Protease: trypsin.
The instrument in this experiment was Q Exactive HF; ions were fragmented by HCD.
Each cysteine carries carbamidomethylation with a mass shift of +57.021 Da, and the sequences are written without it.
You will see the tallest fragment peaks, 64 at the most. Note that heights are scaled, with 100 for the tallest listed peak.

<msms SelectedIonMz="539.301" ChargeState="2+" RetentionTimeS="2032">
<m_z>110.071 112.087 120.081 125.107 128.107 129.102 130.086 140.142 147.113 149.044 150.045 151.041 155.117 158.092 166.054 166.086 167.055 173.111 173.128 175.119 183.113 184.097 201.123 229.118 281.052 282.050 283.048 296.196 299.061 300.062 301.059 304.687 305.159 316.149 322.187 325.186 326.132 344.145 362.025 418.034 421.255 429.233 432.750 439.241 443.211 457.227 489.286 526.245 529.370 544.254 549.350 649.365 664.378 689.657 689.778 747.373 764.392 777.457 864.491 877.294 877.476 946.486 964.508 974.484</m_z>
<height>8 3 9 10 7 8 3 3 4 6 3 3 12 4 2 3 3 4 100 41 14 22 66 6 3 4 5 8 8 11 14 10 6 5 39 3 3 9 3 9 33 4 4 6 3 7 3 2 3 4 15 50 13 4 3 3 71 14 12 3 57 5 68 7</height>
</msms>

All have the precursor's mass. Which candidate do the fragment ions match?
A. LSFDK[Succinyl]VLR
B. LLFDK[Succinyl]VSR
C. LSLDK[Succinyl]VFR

C, that is, LSLDK[Succinyl]VFR. b and y ions matched to peaks: 5 for A, 2 for B and 11 for C.

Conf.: 0.99
Peak assignments:
  112.087 imm. R-NH3
  120.081 imm. F
  158.092 y1-NH3
  173.128 a2
  175.119 y1
  183.113 b2-H2O
  201.123 b2
  229.118 internal LD
  296.196 b3-H2O
  305.159 y2-NH3
  316.149 internal SLD
  322.187 y2
  325.186 y4²⁺
  344.145 internal DK[Succinyl]
  421.255 y3
  429.233 b4
  439.241 y6²⁺
  443.211 internal DK[Succinyl]V
  457.227 internal LDK[Succinyl]
  649.365 y4
  747.373 y5-NH3
  764.392 y5
  877.476 y6
  964.508 y7